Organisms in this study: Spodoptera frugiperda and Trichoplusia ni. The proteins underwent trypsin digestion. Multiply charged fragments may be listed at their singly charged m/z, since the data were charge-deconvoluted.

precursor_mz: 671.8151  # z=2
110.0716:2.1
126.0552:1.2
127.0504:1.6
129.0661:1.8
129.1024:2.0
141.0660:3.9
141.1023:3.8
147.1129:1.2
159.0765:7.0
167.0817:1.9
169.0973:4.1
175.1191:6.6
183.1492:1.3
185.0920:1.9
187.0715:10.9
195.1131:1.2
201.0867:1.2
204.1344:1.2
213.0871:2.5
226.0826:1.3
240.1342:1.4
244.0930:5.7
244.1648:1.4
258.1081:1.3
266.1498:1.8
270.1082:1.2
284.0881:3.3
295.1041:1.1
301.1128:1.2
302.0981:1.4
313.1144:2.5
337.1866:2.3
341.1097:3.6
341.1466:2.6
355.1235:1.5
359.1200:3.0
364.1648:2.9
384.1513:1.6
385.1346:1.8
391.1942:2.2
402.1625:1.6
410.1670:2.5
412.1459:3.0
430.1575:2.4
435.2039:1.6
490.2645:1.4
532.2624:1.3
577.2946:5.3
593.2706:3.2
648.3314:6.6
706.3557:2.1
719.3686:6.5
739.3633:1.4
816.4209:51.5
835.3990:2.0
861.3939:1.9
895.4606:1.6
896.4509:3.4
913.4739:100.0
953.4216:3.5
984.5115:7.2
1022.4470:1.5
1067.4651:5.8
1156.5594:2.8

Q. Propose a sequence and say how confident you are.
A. GEGDAPPAASVSER, 0.99

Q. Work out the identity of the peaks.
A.
- 175.12: y1
- 391.19: y3
- 490.26: y4
- 577.29: y5
- 648.33: y6
- 719.37: y7
- 816.42: y8
- 913.47: y9
- 984.51: y10
- 1156.56: y12
- 187.07: b2
- 244.09: b3
- 359.12: b4
- 430.16: b5
- 895.46: y9-H2O
- 896.45: y9-NH3
- 226.08: b3-H2O
- 341.11: b4-H2O
- 412.15: b5-H2O
- 159.08: a2
- 402.16: a5
- 141.10: int. AP-CO
- 169.10: int. AP
- 195.11: int. PP
- 240.13: int. PAA
- 266.15: int. APP
- 284.09: int. EGD-H2O
- 302.10: int. EGD
- 337.19: int. APPA
- 341.15: int. GDAP

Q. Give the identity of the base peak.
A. Assignment for m/z 913.4739: y9, i.e. the last 9 residues (PPAASVSER), charge 1+.